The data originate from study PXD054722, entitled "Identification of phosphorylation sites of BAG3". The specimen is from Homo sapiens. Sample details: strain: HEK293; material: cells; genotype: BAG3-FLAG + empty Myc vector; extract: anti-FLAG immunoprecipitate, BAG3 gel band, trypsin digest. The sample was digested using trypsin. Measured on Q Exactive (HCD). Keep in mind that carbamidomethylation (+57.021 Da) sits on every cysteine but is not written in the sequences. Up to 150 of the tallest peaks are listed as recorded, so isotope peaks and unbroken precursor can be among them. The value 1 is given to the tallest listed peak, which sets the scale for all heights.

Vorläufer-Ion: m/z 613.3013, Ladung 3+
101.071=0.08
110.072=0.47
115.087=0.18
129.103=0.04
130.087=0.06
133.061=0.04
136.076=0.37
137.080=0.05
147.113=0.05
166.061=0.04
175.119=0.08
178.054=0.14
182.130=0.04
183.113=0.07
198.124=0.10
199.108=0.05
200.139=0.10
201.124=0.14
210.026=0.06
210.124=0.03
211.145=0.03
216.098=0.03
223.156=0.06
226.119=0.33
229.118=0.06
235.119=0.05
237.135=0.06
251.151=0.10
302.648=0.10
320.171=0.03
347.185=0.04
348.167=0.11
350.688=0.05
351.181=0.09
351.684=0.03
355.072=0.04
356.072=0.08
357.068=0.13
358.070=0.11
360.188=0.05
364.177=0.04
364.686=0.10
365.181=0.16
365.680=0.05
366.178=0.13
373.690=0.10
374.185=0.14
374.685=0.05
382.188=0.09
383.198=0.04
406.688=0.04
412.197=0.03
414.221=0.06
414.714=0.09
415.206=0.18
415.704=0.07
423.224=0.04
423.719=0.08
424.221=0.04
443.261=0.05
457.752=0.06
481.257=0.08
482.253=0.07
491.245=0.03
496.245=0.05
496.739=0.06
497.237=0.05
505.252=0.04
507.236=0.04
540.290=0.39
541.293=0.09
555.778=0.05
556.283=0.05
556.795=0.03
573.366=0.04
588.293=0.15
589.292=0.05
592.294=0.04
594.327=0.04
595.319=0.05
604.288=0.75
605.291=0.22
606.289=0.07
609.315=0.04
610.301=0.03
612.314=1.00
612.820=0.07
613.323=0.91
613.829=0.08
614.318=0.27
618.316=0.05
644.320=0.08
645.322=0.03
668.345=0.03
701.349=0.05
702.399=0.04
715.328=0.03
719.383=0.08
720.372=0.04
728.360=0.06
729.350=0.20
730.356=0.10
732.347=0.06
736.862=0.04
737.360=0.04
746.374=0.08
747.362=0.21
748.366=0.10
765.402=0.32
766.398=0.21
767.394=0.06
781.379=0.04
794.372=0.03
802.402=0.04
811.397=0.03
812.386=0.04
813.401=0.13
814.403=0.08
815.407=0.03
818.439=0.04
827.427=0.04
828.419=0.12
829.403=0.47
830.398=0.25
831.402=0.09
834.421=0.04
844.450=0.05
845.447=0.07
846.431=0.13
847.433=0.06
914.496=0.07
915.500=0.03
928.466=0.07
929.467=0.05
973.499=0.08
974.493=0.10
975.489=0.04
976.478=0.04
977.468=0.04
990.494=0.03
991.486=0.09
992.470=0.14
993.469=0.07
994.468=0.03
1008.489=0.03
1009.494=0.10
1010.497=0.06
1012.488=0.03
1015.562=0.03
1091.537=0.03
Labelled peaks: 175.119 -> y1, 507.236 -> y4, 604.288 -> y5, 302.648 -> y5(2+), 732.347 -> y6, 829.403 -> y7, 415.206 -> y7(2+), 992.470 -> y8, 496.739 -> y8(2+), 1091.537 -> y9, 736.862 -> y12(2+), 229.118 -> b2, 366.178 -> b3, 610.301 -> b5, 747.362 -> b6, 374.185 -> b6(2+), 846.431 -> b7, 423.719 -> b7(2+), 1009.494 -> b8, 505.252 -> b8(2+), 540.290 -> y5-CH4SO, 715.328 -> y6-NH3, 765.402 -> y7-CH4SO, 812.386 -> y7-NH3, 406.688 -> y7-NH3(2+), 928.466 -> y8-CH4SO, 728.360 -> y12-NH3(2+), 348.167 -> b3-H2O, 592.294 -> b5-H2O, 729.350 -> b6-H2O, 365.181 -> b6-H2O(2+), 828.419 -> b7-H2O, 414.714 -> b7-H2O(2+), 991.486 -> b8-H2O, 496.245 -> b8-H2O(2+), 201.124 -> a2, 818.439 -> a7, 198.124 -> internal PQ-CO, 226.119 -> internal PQ, 235.119 -> internal HP, 237.135 -> internal VH, 382.188 -> internal HPF, 481.257 -> internal VHPF, 644.320 -> internal PFHVY, 101.071 -> imm(Q), 110.072 -> imm(H), 136.076 -> imm(Y), 137.080 -> imm(Y)+i, 365.680 -> b6-H2O(2+)+i, 374.685 -> b6(2+)+i, 415.704 -> y7(2+)+i, 424.221 -> b7(2+)+i, 497.237 -> y8(2+)+i, 541.293 -> y5-CH4SO+i, 605.291 -> y5+i, 606.289 -> y5+2i, 645.322 -> internal PFHVY+i, 730.356 -> b6-H2O+i, 737.360 -> y12(2+)+i, 748.366 -> b6+i, 847.433 -> b7+i, 929.467 -> y8-CH4SO+i, 993.469 -> y8+i, 994.468 -> y8+2i, 1010.497 -> b8+i
Shortlist:
  Q(deam)VHPFHVYPQPGM(ox)QR, 99%
Formula: C83H120N24O22S
Backbone bonds with an ion: 10 of 14
Protein match: BAG family molecular chaperone regulator 3 (BAG3, O95817)
Organism: Homo sapiens
Measured neutral mass: 1836.882 Da